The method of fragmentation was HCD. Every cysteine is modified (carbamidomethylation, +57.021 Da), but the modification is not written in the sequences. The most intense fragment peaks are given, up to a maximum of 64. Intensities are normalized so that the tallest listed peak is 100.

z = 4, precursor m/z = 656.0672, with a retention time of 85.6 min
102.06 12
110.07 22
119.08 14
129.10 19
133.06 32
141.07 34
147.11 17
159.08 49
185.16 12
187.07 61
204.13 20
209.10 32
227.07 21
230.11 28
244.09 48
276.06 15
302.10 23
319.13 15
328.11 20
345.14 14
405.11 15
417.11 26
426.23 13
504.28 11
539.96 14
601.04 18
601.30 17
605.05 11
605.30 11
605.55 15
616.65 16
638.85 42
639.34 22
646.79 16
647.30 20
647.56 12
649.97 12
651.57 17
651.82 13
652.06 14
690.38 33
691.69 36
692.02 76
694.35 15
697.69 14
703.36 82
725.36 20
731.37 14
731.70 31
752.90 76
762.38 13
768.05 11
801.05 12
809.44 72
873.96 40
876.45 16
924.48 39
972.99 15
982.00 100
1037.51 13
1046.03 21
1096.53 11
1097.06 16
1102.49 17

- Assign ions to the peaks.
  147.11: y1; 638.85: y11++; 703.36: y12++; 752.90: y13++; 809.44: y14++; 539.96: y14+++; 873.96: y15++; 924.48: y16++; 616.65: y16+++; 982.00: y17++; 1046.03: y18++; 697.69: y18+++; 731.37: y19+++; 187.07: b2; 302.10: b3; 129.10: y1-H2O; 694.35: y12-H2O++; 972.99: y17-H2O++; 1037.51: y18-NH3++; 159.08: a2; 651.57: prec-H2O++++; 230.11: QT internal; 244.09: DQ internal; 345.14: DQT internal; 102.06: E immonium; 651.82: prec-H2O++++ 13C; 731.70: y19+++ 13C

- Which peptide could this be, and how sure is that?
  GEDQTQDTELVETRPAGDRTFQK 99%

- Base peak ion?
  Ion: y17++. m/z: 982.00. Corresponds to the last 17 residues (DTELVETRPAGDRTFQK), charge 2+.

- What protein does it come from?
  HLA class I histocompatibility antigen, B alpha chain (HLA-B, P01889), residues 245 to 267.

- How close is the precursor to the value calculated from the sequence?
  The computed m/z is 656.0664; the error is therefore +1.2 ppm.

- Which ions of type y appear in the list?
  y1, y11, y12, y13, y14, y15, y16, y17, y18 and y19.